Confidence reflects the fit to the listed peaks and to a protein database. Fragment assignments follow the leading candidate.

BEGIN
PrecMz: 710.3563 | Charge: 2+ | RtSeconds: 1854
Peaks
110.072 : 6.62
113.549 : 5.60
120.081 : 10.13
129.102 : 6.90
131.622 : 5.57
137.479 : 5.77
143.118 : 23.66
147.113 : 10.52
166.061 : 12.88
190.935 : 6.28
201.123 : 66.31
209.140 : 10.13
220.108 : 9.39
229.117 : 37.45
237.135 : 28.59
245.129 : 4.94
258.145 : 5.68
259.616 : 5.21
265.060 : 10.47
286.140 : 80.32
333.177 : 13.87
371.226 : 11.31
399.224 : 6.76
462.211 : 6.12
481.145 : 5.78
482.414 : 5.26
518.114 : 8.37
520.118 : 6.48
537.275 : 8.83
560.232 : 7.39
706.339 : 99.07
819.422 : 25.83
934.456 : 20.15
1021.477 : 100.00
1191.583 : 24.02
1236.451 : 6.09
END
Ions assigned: 120.081 is imm. F; 129.102 is y1-H2O; 147.113 is y1; 201.123 is a2; 229.117 is b2; 245.129 is int(PF); 258.145 is a3; 286.140 is b3; 333.177 is y3; 371.226 is a4; 399.224 is b4; 462.211 is y4; 560.232 is int(PFEGE); 706.339 is y6; 819.422 is y7; 934.456 is y8; 1021.477 is y9; 1191.583 is y11
Assignment: DLGISDIPFEGEK
Confidence: firm
Modified residues: none | Chemical formula: C63H98N14O23 | Monoisotopic mass: 1418.6929 Da | Share of listed intensity explained: 76% | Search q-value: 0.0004 | Species: Eubacterium maltosivorans | Precursor neutral mass: 1418.698 Da

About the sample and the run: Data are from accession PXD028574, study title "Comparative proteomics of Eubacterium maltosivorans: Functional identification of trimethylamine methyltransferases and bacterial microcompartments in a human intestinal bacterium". This sample is of Eubacterium maltosivorans origin. The sample: material: cells; medium: basal medium with 2.5 g/L peptone and 2.5 g/L yeast extract; treatment: betaine; dose: 20 mM; time: late exponential phase. Proteins were proteolysed with trypsin. Tandem mass spectra were obtained on Orbitrap Exploris 480 by means of HCD fragmentation.